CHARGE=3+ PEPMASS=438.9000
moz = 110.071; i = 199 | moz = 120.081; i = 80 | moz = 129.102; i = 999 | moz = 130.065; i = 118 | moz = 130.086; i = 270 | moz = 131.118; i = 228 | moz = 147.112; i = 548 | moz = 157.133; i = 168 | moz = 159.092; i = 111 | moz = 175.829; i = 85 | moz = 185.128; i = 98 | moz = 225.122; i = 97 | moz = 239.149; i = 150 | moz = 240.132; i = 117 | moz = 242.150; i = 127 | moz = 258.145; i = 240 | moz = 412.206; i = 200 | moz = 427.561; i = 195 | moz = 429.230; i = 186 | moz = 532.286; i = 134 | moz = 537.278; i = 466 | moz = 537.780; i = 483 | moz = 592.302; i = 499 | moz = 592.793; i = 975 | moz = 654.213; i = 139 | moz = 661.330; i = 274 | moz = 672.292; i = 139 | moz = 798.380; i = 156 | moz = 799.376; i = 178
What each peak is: 147.11 -> y1 +K | 537.28 -> y8++ | 242.15 -> b2 +[+42.0106]-AK | 129.10 -> y1-H2O | 130.09 -> y1-NH3 | 225.12 -> b2-NH3 | 110.07 -> Imm-H | 120.08 -> Imm-F | 159.09 -> Imm-W | 537.78 -> y8++ isotope
Possible identities:
1) [+42.0106]-AKQFHEAWKK (prob. 60%)

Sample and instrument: The sample originates from Homo sapiens. The proteins were cleaved with trypsin. The data were collected using HCD fragmentation.